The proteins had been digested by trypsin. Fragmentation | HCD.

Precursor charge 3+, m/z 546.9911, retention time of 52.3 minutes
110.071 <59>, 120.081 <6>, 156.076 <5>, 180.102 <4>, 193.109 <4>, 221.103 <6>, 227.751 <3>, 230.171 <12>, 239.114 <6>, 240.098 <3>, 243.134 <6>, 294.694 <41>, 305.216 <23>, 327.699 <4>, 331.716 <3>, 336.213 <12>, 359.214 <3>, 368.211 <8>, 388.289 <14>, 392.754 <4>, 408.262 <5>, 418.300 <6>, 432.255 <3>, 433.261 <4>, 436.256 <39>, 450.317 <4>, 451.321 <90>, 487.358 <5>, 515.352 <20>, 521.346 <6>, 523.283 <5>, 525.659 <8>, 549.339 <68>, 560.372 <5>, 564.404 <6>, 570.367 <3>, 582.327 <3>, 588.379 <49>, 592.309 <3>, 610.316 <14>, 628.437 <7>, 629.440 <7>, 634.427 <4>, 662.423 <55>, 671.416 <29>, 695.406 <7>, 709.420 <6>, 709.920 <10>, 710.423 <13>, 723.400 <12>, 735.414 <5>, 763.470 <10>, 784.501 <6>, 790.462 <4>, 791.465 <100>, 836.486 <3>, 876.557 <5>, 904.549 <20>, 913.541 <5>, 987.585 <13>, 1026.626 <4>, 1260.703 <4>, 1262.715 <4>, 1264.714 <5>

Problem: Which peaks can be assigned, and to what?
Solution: 451.321 y1, 588.379 y2, 294.694 y2++, 735.414 y3, 368.211 y3++, 436.256 b1, 549.339 b2, 662.423 b3, 791.465 b4, 904.549 b5, 570.367 y2-H2O, 671.416 y3-CH4SO, 336.213 y3-CH4SO++, 784.501 y4-CH4SO, 913.541 y5-CH4SO, 1026.626 y6-CH4SO, 987.585 b6-CH4SO, 408.262 a1, 521.346 a2, 634.427 a3, 763.470 a4, 876.557 a5, 525.659 p-CH4SO+++, 243.134 int LE, 110.071 immonium H, 305.216 whole tag

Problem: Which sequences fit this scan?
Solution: [+304.2071]-MILEIM[+15.9949]HK[+304.2071]
Reliability: very high

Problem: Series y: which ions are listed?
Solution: y1, y2 and y3.